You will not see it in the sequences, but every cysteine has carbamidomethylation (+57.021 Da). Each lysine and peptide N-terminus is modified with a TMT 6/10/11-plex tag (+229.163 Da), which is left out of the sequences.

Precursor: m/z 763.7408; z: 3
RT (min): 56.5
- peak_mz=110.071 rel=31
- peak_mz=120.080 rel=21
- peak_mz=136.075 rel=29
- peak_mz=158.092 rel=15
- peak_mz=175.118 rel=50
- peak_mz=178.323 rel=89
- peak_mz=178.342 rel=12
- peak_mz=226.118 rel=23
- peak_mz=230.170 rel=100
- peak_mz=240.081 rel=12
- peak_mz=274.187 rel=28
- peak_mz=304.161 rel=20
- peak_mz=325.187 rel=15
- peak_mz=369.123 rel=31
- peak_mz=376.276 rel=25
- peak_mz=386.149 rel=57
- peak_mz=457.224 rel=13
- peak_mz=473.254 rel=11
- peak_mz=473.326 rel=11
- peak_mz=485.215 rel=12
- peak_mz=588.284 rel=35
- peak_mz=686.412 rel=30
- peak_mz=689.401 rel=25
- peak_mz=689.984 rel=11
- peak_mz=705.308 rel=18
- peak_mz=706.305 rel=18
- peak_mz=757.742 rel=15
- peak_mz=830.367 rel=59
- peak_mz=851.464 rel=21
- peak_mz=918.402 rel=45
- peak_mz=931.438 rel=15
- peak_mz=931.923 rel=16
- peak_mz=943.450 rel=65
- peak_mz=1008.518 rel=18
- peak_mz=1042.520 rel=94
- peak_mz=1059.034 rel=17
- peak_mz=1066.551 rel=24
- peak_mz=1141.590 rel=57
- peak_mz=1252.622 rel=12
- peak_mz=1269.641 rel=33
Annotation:
158.092: y(1)-NH3
175.118: y(1)
230.170: whole tag
274.187: y(2)
473.254: b(3)
588.284: b(4)
686.412: y(9)^2
757.742: precursor-H2O^3
851.464: y(12)^2
918.402: b(7)
1008.518: b(14)^2
Candidate: GGEDTNDLQQKLEEVR (0.90)
Mods: only the fixed ones
Formula: C90[13C]8H163N25[15N]2O35
Matched intensity: 30%
Backbone bonds with an ion: 5 of 15
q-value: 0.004
Organism: Homo sapiens
Neutral mass: 2288.201 Da

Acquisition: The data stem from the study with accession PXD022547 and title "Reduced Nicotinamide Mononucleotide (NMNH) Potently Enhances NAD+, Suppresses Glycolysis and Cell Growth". The origin of the sample is Homo sapiens. Sample conditions: material: cultured cells. Digestion: trypsin. Precursors were fragmented using HCD; instrument: Orbitrap Fusion Lumos.